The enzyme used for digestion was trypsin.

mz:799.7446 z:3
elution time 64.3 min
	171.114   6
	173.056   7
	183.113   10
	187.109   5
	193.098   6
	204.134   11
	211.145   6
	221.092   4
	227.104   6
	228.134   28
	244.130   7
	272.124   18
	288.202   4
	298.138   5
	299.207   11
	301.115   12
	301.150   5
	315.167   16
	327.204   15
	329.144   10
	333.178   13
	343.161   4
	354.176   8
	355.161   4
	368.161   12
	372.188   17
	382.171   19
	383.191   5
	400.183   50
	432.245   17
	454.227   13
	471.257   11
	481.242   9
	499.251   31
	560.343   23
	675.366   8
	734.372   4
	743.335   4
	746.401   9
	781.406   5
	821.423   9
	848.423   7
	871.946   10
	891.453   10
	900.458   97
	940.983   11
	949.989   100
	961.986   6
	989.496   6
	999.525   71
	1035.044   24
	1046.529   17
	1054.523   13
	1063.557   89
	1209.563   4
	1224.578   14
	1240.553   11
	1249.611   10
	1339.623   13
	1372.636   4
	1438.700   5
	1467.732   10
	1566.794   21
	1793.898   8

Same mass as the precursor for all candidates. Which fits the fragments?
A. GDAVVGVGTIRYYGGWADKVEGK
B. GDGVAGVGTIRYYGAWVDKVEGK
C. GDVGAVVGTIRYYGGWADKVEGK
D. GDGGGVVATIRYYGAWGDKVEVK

Answer: C

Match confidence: 99%
Fragment assignments:
171.114 → internal AV
173.056 → b2
187.109 → y2-NH3
193.098 → internal YG-CO
204.134 → y2
221.092 → internal YG
228.134 → internal VGA
244.130 → a3
272.124 → b3
301.150 → a4
315.167 → y3-H2O
327.204 → internal VGAV
329.144 → b4
333.178 → y3
343.161 → internal DVGA
372.188 → a5
382.171 → b5-H2O
400.183 → b5
432.245 → y4
471.257 → a6
481.242 → b6-H2O
499.251 → b6
560.343 → y5
675.366 → y6
746.401 → y7
821.423 → y14²⁺
871.946 → y15²⁺
891.453 → y16-H2O²⁺
900.458 → y16²⁺
940.983 → y17-H2O²⁺
949.989 → y17²⁺
989.496 → y9
999.525 → y18²⁺
1035.044 → y19²⁺
1046.529 → y10
1063.557 → y20²⁺